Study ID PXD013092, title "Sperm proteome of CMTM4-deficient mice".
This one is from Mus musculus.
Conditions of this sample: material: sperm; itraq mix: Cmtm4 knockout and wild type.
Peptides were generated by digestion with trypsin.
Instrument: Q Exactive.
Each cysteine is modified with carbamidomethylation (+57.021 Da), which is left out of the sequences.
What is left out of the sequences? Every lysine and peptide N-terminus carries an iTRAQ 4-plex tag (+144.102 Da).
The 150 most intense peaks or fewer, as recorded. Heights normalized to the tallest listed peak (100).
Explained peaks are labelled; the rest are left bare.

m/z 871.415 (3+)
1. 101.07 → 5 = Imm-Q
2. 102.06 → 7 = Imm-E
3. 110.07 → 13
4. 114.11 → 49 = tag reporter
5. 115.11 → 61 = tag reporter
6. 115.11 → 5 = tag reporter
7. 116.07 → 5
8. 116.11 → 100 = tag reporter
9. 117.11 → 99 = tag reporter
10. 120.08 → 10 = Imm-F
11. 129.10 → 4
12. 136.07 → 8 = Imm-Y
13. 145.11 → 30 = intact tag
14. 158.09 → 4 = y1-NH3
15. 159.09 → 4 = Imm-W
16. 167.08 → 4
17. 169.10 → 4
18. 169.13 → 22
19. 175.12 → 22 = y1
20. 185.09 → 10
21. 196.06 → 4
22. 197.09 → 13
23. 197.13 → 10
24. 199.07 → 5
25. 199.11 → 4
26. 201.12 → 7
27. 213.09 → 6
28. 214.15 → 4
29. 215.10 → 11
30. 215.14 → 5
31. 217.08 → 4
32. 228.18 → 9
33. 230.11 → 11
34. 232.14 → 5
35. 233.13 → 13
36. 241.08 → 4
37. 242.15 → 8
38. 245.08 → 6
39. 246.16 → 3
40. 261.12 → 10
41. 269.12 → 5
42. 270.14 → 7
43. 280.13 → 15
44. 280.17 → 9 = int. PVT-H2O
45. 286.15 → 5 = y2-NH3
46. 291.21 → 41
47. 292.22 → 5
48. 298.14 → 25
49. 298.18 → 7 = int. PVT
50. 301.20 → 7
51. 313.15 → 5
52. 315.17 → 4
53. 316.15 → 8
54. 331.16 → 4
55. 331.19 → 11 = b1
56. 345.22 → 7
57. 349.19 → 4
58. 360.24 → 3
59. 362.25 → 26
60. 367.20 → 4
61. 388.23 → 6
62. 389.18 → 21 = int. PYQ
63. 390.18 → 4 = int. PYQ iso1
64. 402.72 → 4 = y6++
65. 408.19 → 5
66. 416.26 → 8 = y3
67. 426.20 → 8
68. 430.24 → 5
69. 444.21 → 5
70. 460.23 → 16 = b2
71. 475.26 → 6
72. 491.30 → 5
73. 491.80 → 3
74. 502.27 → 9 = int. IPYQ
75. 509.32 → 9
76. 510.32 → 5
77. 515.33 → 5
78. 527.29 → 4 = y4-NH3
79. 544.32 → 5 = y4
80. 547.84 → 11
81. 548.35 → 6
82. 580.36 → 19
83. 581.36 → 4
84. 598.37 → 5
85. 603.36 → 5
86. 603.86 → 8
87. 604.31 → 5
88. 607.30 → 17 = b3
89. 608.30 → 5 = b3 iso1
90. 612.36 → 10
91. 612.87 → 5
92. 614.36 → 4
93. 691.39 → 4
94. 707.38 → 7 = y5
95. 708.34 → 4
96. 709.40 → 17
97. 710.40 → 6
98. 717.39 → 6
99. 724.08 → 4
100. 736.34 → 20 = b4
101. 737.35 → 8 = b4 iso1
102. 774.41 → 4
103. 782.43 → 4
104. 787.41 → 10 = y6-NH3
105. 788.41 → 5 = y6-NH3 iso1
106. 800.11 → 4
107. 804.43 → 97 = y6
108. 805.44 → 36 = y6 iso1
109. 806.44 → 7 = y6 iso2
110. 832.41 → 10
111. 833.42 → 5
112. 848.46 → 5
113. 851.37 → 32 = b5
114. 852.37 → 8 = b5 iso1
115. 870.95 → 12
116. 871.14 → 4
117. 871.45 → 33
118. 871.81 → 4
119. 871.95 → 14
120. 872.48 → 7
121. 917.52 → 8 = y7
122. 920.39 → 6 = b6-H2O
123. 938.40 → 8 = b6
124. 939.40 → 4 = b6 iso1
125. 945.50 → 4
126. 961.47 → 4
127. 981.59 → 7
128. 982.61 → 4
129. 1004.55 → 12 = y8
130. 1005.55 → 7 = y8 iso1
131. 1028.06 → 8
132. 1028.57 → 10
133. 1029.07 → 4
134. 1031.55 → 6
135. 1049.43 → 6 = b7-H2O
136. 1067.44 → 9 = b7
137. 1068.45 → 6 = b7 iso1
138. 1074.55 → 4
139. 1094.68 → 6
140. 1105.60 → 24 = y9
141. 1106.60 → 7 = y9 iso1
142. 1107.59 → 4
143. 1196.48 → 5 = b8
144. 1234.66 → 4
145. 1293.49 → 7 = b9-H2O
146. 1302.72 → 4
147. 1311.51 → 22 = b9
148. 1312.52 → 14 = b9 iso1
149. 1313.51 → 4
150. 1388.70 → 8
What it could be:
  WEFEDSEEDPVTSIPYQLQR, confident
Mods: only the fixed ones | Molecular formula: C114[13C]3H170N27[15N]O40 | Theoretical neutral mass: 2611.2200 Da | Share of listed intensity explained: 55% | Bond coverage: 17 of 19 | From protein: Ubiquitin carboxyl-terminal hydrolase 47 (Usp47, Q8BY87) | Protein positions: 219-238 | Protein's organism: Mus musculus | Observed mass: 2611.223 Da | Order not fixed by the main ion series: P10-V11, L18-Q19